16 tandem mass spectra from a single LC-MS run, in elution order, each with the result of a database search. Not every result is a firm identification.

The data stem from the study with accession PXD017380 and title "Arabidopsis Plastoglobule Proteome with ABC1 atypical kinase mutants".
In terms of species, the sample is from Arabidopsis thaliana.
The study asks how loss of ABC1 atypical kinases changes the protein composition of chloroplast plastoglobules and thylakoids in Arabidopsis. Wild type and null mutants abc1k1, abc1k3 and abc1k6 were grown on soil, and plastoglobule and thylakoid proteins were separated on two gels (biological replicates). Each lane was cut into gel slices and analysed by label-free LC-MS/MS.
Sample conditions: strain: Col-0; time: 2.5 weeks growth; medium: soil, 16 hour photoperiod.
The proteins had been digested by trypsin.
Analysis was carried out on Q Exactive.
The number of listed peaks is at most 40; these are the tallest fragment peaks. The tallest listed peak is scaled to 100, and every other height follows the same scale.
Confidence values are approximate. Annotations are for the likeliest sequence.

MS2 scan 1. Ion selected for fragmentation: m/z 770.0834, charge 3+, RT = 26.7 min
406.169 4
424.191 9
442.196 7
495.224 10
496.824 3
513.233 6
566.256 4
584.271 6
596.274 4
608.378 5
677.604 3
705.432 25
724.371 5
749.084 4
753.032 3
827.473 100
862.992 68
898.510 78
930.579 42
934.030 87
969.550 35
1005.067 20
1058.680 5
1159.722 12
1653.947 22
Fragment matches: 608.378 (y6), 705.432 (y7 +P), 930.579 (y9 +PK), 1058.680 (y10 +K), 1159.722 (y11 +T), 1653.947 (y17), 827.473 (y17++), 862.992 (y18++ +A), 898.510 (y19++ +A), 934.030 (y20++ +A), 969.550 (y21++ +A), 1005.067 (y22++ +A), 442.196 (b5), 513.233 (b6 +A), 584.271 (b7 +A), 495.224 (b6-H2O), 566.256 (b7-H2O)
Peptide: DSPAAAAAPD[Dehydrated]GATATKPKPPPIGPK
Assignment confidence: very low, 30%
Alternatives: DSPAAAAAPDGAT[Dehydrated]ATKPKPPPIGPK - very low, 5%; something unlisted - moderate, 65%
The doubt is over which residue is modified.

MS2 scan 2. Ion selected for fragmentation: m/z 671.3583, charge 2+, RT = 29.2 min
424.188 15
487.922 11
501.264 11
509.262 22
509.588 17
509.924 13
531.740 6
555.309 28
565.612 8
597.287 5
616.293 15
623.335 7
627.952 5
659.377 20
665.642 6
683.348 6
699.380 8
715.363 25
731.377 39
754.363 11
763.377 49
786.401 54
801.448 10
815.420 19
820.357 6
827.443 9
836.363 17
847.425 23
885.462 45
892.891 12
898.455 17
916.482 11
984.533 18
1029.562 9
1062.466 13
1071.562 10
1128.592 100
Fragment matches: no assignments
Peptide: not identified

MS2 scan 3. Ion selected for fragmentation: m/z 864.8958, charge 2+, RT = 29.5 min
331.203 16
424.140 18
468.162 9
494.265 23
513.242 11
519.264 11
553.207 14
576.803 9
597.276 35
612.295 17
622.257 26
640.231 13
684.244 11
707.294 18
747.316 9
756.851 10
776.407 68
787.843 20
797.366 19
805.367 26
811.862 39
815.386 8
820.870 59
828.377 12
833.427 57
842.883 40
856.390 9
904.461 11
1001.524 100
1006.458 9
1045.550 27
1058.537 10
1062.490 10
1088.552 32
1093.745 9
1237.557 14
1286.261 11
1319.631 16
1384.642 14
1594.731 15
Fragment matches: 331.203 (y3 +GVR), 494.265 (y4 +Y), 776.407 (y7 +PGQ), 1045.550 (y10 +PAT), 468.162 (b4), 684.244 (b6 +ES), 856.390 (precursor-NH3++)
Peptide: LNTDESPATPGQYGVR, carrying an aluminium ion in place of three protons (+23.958 Da) at an undetermined site
Assignment confidence: low, 40%
Alternatives: something unlisted - low, 60%

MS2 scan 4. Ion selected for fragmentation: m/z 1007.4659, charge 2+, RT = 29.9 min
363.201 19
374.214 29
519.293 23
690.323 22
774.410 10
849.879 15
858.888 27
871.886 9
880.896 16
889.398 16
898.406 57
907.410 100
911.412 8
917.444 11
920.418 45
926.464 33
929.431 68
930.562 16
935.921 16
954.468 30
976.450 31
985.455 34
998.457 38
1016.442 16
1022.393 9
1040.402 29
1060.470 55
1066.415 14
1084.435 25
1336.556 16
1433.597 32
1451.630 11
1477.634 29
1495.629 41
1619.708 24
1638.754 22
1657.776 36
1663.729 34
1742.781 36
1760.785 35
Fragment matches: 374.214 (y3 +QAR), 690.323 (y6 +NSD), 1084.435 (y10), 1495.629 (y15), 1663.729 (y17 +PA), 1760.785 (y18 +P), 880.896 (y18++), 929.431 (y19++ +P), 519.293 (b6), 1066.415 (y10-H2O), 1477.634 (y15-H2O), 1742.781 (y18-H2O), 871.886 (y18-H2O++), 920.418 (y19-H2O++), 998.457 (precursor-H2O++), 363.201 (internal-PPPA)
Peptide: VGPPPAPSGGLPGTDNSDQAR, carrying an aluminium ion in place of three protons (+23.958 Da) at an undetermined site
Assignment confidence: low, 40%
Alternatives: something unlisted - low, 60%

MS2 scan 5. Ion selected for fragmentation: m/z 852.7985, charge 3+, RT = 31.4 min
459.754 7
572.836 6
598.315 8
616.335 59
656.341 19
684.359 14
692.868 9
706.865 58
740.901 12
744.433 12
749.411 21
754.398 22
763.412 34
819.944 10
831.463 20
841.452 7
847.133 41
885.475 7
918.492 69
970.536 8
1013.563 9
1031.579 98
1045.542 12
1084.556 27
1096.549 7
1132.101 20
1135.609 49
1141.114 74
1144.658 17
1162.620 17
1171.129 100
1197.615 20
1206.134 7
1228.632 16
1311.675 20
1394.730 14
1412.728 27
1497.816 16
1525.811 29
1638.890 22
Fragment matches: no assignments
Peptide: unidentified

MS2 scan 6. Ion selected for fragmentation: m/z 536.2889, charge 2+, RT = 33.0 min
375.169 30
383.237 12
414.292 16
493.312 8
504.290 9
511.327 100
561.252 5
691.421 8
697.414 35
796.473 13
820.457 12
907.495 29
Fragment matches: 511.327 (y5), 697.414 (y6 +W), 796.473 (y7 +V), 375.169 (b3 +M[Oxidation]QV), 561.252 (b4 +W), 907.495 (y8-NH3), 504.290 (precursor-CH4SO++)
Peptide: M[Oxidation]QVWPPIGK
Assignment confidence: moderate, 80%
Alternatives: something unlisted - very low, 20%

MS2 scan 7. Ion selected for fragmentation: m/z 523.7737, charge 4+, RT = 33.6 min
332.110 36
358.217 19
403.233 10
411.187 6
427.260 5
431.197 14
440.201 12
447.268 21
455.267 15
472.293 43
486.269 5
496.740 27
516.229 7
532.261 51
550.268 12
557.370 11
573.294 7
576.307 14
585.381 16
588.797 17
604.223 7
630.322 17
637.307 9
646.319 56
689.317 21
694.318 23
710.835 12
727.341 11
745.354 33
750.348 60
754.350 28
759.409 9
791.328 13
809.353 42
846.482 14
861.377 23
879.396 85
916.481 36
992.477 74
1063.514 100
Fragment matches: 576.307 (y5), 750.348 (y6 +C[Propionamide]), 879.396 (y7 +E), 440.201 (y7++), 992.477 (y8 +L), 496.740 (y8++), 1063.514 (y9 +A), 532.261 (y9++), 588.797 (y10++ +I), 646.319 (y11++ +D), 710.835 (y12++ +E), 754.350 (y13++ +S), 472.293 (b4), 585.381 (b5 +I), 916.481 (b8 +SED), 861.377 (y7-H2O), 431.197 (y7-H2O++), 637.307 (y11-H2O++), 745.354 (y13-H2O++), 455.267 (b4-NH3), 332.110 (internal-SED), 358.217 (internal-PFI), 427.260 (internal-IALE), 689.317 (internal-PFISED)
Peptide: KVPFISEDIALEC[Propionamide]EGKDK
Assignment confidence: high, 90%
Modified residues: propionamide on C13
Calculated mass: 2091.0558 Da
Cleavages seen: 10 of 17

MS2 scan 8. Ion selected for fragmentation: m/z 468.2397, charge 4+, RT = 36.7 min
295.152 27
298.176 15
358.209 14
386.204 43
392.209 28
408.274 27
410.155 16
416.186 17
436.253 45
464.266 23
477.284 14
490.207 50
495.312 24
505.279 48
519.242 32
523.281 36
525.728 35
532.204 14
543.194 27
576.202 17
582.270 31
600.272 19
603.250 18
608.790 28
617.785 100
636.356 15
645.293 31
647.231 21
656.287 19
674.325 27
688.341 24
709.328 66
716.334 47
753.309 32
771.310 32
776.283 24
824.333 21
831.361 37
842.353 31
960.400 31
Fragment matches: 543.194 (y5), 656.287 (y6 +I), 771.310 (y7 +D), 842.353 (y8 +A), 490.207 (y9++ +H), 525.728 (y10++ +A), 582.270 (y11++ +L), 617.785 (y12++ +A), 674.325 (y13++ +L), 436.253 (b5), 523.281 (b6 +S), 386.204 (y4-H2O), 753.309 (y7-H2O), 824.333 (y8-H2O), 608.790 (y12-H2O++), 709.328 (y14-NH3++), 505.279 (b6-H2O), 298.176 (internal-PLS)
Peptide: GPAPLSLALAHADIDEAGK + an aluminium ion in place of three protons (+23.958 Da) (site open)
Assignment confidence: high, 90%

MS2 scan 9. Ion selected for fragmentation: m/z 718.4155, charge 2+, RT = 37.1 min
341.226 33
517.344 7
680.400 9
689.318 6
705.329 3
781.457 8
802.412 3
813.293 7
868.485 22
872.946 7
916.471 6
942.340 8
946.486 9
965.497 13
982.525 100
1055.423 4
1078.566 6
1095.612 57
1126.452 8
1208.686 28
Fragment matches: 517.344 (y4), 680.400 (y5 +Y), 781.457 (y6 +T), 868.485 (y7 +S), 982.525 (y8 +N), 1095.612 (y9 +I), 1208.686 (y10 +L), 341.226 (b3 +LNL), 965.497 (y8-NH3), 1078.566 (y9-NH3)
Peptide: LNLINSTYK[Formyl]TLK
Assignment confidence: low, 60%
Alternatives: LNLINSTYKT[Formyl]LK - very low, 25%; something unlisted - very low, 15%
The doubt is over which residue is modified.

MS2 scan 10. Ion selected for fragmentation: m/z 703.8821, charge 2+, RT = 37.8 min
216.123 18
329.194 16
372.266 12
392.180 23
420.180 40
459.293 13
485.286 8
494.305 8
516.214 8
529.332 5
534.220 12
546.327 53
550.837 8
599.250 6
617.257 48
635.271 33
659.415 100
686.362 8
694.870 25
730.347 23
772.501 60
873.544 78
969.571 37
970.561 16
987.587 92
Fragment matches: 372.266 (y3 +KPK), 459.293 (y4 +S), 546.327 (y5 +S), 659.415 (y6 +I), 772.501 (y7 +I), 873.544 (y8 +T), 987.587 (y9 +N), 494.305 (y9++), 550.837 (y10++ +L), 420.180 (b3 +[Formyl]-YDL), 534.220 (b4 +N), 635.271 (b5 +T), 969.571 (y9-H2O), 970.561 (y9-NH3), 485.286 (y9-H2O++), 516.214 (b4-H2O), 617.257 (b5-H2O), 730.347 (b6-H2O), 392.180 (a3), 694.870 (precursor-H2O++)
Peptide: [Formyl]-YDLNTIISSKPK
Assignment confidence: high, 90%
Modified residues: formylation on the N-terminus
Calculated mass: 1405.7453 Da
Cleavages seen: 8 of 11

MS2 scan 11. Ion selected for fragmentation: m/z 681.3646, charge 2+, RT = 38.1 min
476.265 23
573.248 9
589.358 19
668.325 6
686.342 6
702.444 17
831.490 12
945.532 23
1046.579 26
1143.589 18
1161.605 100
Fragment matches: 589.358 (y5), 702.444 (y6 +L), 831.490 (y7 +E), 945.532 (y8 +N), 1046.579 (y9 +T), 1161.605 (y10 +D), 1143.589 (y10-H2O)
Peptide: SIDTNELITDLK
Assignment confidence: very high, 99%
Modified residues: none
Calculated mass: 1360.7086 Da
Cleavages seen: 6 of 11

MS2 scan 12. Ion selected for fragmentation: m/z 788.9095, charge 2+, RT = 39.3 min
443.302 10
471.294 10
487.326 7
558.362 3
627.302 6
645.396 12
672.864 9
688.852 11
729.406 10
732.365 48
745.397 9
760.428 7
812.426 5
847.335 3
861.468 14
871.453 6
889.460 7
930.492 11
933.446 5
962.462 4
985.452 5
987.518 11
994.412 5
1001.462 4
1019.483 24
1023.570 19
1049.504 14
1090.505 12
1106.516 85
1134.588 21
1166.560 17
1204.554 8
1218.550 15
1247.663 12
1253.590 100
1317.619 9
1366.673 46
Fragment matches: 487.326 (y4), 558.362 (y5 +A), 645.396 (y6 +S), 760.428 (y7 +D), 889.460 (y8 +T[Formyl]), 1049.504 (y9 +C[Carbamidomethyl]), 1106.516 (y10 +G), 1253.590 (y11 +F), 627.302 (y11++), 1366.673 (y12 +L), 732.365 (y13++ +P), 471.294 (b4), 1218.550 (b11), 1317.619 (b12 +V), 871.453 (y8-H2O), 443.302 (a4)
Peptide: LPLFGC[Carbamidomethyl]T[Formyl]DSAQVLK
Assignment confidence: high, 90%
Modified residues: carbamidomethylation on C6 and formylation on T7
Calculated mass: 1575.7967 Da
Cleavages seen: 12 of 13

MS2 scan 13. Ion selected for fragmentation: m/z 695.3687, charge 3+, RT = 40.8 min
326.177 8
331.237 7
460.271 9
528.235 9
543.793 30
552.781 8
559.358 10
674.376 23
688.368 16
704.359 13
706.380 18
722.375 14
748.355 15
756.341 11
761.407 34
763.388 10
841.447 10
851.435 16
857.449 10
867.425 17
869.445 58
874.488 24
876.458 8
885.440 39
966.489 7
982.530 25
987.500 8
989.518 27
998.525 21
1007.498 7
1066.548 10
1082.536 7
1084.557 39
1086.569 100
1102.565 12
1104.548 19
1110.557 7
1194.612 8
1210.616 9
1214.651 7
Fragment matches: 331.237 (y3 +LAK), 460.271 (y4 +E), 674.376 (y6 +DV), 761.407 (y7 +S), 874.488 (y8 +L), 989.518 (y9 +D), 1102.565 (y10 +P[Oxidation]), 706.380 (b6), 869.445 (b7 +Y), 982.530 (b8 +L), 1210.616 (b10 +P[Oxidation]D), 763.388 (b13++ +LSD), 1084.557 (y10-H2O), 688.368 (b6-H2O), 851.435 (b7-H2O), 841.447 (a7)
Peptide: KFETLSYLP[Oxidation]DLSDVELAK
Assignment confidence: very low, 35%
Alternatives: something unlisted - moderate, 65%

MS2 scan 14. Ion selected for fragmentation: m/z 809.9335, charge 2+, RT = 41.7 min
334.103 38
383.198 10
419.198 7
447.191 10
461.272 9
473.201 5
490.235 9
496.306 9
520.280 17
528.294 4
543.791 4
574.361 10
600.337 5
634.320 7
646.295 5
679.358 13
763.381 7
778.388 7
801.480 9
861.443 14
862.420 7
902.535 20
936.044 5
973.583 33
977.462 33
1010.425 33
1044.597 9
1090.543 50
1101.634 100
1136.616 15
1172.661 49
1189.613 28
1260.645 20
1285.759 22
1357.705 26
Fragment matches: 461.272 (y5), 574.361 (y6 +L), 801.480 (y9 +GAV), 902.535 (y10 +T), 973.583 (y11 +A), 1044.597 (y12 +A), 1101.634 (y13 +G), 1172.661 (y14 +A), 1285.759 (y15 +L), 334.103 (b3 +N[Deamidated]AM[Oxidation]), 447.191 (b4 +L), 646.295 (b7 +AGA), 419.198 (a4)
Peptide: N[Deamidated]AM[Oxidation]LAGAATGAVLSAVGK
Assignment confidence: high, 95%
Modified residues: deamidation on N1 and oxidation on M3
Calculated mass: 1617.8396 Da
Cleavages seen: 9 of 17

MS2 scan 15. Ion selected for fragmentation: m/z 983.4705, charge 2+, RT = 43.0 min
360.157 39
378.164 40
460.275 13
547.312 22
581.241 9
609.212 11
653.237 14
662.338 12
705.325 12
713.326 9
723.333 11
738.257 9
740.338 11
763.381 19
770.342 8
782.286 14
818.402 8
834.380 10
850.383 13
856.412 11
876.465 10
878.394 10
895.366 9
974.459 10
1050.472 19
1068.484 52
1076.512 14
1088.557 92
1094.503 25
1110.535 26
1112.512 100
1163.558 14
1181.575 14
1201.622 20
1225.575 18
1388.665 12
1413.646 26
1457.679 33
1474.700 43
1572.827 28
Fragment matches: 460.275 (y4), 547.312 (y5 +S), 662.338 (y6 +D), 763.381 (y7 +T), 876.465 (y8 +L), 1112.512 (y10 +PD[Cation:Al]), 1225.575 (y11 +L), 1388.665 (y12 +Y), 378.164 (b3 +FET), 1094.503 (y10-H2O), 1457.679 (y13-H2O), 360.157 (b3-H2O), 723.333 (b6-H2O), 974.459 (precursor-H2O++), 653.237 (internal-PD[Cation:Al]LTDS)
Peptide: FETLSYLPDLTDSELAK, carrying an aluminium ion in place of three protons (+23.958 Da) at an undetermined site
Assignment confidence: high, 90%

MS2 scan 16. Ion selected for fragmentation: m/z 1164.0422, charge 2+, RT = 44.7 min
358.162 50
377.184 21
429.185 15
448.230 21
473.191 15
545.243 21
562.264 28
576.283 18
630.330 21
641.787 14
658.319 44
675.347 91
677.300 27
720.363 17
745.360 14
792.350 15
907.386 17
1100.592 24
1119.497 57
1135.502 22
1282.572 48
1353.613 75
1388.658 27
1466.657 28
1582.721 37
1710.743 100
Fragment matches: 377.184 (b3 +VNY), 562.264 (b5 +AN), 675.347 (b6 +I), 1119.497 (b10), 1282.572 (b11 +Y), 1353.613 (b12 +A), 1710.743 (b15 +LDE), 545.243 (b5-NH3), 658.319 (b6-NH3), 358.162 (internal-LDE), 473.191 (internal-DEVE)
Peptide: VNYANIS[Formyl]TNNYALDEVEEVAA
Assignment confidence: very low, 20%
Alternatives: VNYANIST[Formyl]NNYALDEVEEVAA - very low, 15%; something unlisted - moderate, 65%
The doubt is over which residue is modified.